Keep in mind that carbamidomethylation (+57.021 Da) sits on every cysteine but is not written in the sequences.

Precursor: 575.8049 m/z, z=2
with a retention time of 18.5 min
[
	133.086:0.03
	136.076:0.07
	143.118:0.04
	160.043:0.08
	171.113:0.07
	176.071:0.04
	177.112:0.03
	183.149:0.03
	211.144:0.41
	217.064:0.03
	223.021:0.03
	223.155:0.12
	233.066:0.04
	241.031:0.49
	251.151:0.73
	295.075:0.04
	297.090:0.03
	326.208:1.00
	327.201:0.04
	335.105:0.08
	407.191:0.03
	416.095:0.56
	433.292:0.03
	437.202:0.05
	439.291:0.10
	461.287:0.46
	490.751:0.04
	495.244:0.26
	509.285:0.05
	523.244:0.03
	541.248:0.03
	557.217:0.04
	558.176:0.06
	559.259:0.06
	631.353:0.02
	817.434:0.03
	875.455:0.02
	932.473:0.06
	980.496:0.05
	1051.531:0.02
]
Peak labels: [(136.076, "immonium Y"), (171.113, "b2"), (932.473, "b8"), (980.496, "y8"), (143.118, "a2"), (490.751, "y8^2+"), (817.434, "y7"), (875.455, "b7"), (1051.531, "y9"), (631.353, "y6")]
Potential peptides:
1. VAYWRQAGLS 0.90
PTMs: none
Formula: C53H79N15O14
Theoretical neutral mass: 1149.5931 Da
Matched intensity: 8%
Bond coverage: 6 of 9
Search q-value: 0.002
Stretches of unproven order: R5-A7, L9-S10

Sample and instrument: In terms of species, the sample is from Homo sapiens. Sample conditions: strain: A375; material: melanoma cells; extract: MHC class I immunopeptides (mild acid elution); method: Orbitrap Astral, data dependent acquisition. The peptides were measured without protease digestion. Fragmentation was carried out by HCD.